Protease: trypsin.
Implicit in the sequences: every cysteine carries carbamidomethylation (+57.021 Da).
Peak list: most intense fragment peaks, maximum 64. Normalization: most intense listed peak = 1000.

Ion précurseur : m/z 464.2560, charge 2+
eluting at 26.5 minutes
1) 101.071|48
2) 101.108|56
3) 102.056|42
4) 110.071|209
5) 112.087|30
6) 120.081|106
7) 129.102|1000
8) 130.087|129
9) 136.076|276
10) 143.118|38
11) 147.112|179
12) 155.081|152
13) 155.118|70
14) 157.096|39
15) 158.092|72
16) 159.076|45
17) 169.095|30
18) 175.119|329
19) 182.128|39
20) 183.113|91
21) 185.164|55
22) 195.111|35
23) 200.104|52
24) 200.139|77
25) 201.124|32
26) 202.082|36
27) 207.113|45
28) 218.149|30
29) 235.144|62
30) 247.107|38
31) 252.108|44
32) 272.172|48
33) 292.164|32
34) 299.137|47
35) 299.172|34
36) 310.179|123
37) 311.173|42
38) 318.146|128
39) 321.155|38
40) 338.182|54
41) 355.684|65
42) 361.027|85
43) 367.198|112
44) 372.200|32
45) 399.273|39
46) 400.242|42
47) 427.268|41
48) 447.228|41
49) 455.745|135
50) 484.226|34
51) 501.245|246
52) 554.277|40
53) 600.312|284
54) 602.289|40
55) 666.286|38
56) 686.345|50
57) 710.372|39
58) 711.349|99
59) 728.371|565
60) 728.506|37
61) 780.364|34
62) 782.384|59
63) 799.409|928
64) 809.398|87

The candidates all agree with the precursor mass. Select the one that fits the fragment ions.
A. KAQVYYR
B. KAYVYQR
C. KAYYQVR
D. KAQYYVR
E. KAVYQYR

The peptide is KAQVYYR (A). Looking at matched b and y ions, we get 8 for A, 4 for B, 4 for C, 5 for D and 5 for E.

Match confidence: 0.99
Peak annotations: y1+ at 175.119, y2+ at 338.182, y3+ at 501.245, y4+ at 600.312, y5+ at 728.371, y6+ at 799.409, b2+ at 200.139, b4+ at 427.268, y1-NH3+ at 158.092, y2-NH3+ at 321.155, y5-NH3+ at 711.349, y6-NH3+ at 782.384, b2-H2O+ at 182.128, b2-NH3+ at 183.113, b3-NH3+ at 311.173, a1+ at 101.108, a4+ at 399.273, precursor-NH3++ at 455.745, int. AQ at 200.104, int. AQV at 299.172, imm(Q) at 101.071, imm(R-NH3) at 112.087, imm(Y) at 136.076